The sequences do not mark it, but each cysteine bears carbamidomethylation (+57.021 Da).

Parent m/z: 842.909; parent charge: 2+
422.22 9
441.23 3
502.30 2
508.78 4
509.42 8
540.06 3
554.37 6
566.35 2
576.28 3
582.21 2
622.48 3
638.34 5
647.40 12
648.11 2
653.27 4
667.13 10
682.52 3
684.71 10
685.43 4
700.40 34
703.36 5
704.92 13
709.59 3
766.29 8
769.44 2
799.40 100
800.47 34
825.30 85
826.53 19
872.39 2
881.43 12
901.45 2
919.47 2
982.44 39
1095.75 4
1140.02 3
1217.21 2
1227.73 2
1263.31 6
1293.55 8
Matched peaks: 422.22 -> y4+, 509.42 -> y5+, 622.48 -> y6+, 766.29 -> y8+, 881.43 -> y9+, 441.23 -> y9++, 982.44 -> y10+, 1095.75 -> y11+, 1293.55 -> y13+, 647.40 -> y13++, 704.92 -> y14++, 703.36 -> b6+, 919.47 -> b8+, 638.34 -> y13-H2O++, 769.44 -> y15-H2O++, 685.43 -> b6-H2O+, 901.45 -> b8-H2O+
Hits:
1. EFDPTITDGSLSGPSR(+6.02) (high, 99%)
Modifications: a heavy SILAC label on R16
Chemical formula: C65[13C]6H111N19O28
Calculated monoisotopic mass: 1683.8047 Da
From protein: Caldesmon 1 (Cald1, E9QA15)

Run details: The biological material was derived from Mus musculus. enzyme=trypsin. Instrument used: LTQ Orbitrap. Low-resolution MS/MS; allow 0.5 m/z on fragment masses.